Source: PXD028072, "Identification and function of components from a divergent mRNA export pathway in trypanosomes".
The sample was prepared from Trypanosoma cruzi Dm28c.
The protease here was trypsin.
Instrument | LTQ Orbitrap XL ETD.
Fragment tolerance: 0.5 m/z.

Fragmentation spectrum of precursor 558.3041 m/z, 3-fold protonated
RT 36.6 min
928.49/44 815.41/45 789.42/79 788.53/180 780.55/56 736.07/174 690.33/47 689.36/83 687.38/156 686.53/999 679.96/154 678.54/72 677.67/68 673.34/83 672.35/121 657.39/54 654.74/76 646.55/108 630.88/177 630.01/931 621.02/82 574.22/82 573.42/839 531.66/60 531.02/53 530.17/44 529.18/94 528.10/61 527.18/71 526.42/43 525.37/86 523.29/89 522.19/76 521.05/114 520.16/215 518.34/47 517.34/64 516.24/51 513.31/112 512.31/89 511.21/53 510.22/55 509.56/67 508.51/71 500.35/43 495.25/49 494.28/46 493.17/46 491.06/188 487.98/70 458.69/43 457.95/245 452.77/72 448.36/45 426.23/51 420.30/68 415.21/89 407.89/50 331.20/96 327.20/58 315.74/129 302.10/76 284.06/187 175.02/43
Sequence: DSVLIGNKTDLADRR [very high]
Precursor error: +0.0 ppm
Protein match: Ras-related protein Rab-7b (TCDM_00086, V5C2R1)
Location: 258-272
Organism: Trypanosoma cruzi
Identified fragments:
- 686.53: y12²⁺
- 630.01: y11²⁺
- 573.42: y10²⁺
- 457.95: y12³⁺
- 520.16: y14³⁺
- 491.06: y13³⁺
- 284.06: b3-H2O
- 736.07: y13²⁺
- 315.74: y5²⁺
- 513.31: b10-H2O²⁺
- 331.20: y2
- 415.21: b4
- 621.02: y11-H2O²⁺
- 302.10: b3
- 487.98: y8²⁺
- 517.34: y4
- 928.49: b9